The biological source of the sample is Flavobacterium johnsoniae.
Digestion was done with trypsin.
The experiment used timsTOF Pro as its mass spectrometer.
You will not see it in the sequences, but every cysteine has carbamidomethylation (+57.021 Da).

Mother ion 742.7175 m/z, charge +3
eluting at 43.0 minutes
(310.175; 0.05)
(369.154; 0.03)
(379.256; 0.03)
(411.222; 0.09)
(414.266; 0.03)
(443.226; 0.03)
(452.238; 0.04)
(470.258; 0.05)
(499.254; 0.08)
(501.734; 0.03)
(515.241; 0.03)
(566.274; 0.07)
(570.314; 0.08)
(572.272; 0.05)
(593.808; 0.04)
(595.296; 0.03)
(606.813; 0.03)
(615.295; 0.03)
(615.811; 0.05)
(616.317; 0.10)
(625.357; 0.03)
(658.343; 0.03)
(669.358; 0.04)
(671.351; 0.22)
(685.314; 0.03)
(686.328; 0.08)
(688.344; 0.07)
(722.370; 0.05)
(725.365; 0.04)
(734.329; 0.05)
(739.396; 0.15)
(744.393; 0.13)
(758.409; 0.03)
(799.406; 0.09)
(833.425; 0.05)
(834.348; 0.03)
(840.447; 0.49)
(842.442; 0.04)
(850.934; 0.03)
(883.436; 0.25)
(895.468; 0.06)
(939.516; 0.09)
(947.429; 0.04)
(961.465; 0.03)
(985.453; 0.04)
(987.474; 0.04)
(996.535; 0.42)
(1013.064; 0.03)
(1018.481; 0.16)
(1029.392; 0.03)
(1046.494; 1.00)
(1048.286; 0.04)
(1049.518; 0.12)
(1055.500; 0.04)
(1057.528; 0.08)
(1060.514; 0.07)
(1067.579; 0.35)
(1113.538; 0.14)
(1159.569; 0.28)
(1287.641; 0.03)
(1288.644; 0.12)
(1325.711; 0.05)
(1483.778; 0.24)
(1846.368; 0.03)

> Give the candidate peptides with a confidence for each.
VLGHYTPDYLAGVTNTLTYK [confident, 99%]

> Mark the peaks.
- y2+, 310.175
- y3+, 411.222
- y8++, 470.258
- b5+, 570.314
- b11-H2O++, 606.813
- b11++, 615.811
- y5+, 625.357
- b6+, 671.351
- y6-NH3+, 722.370
- y6+, 739.396
- b14++, 744.393
- y7+, 840.447
- b8+, 883.436
- y8+, 939.516
- y9+, 996.535
- b9+, 1046.494
- y10+, 1067.579
- b10+, 1159.569
- b12+, 1287.641
- y12-H2O+, 1325.711

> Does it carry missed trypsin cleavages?
No missed cleavages.

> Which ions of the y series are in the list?
y2, y3, y5, y6, y7, y8, y9 and y10.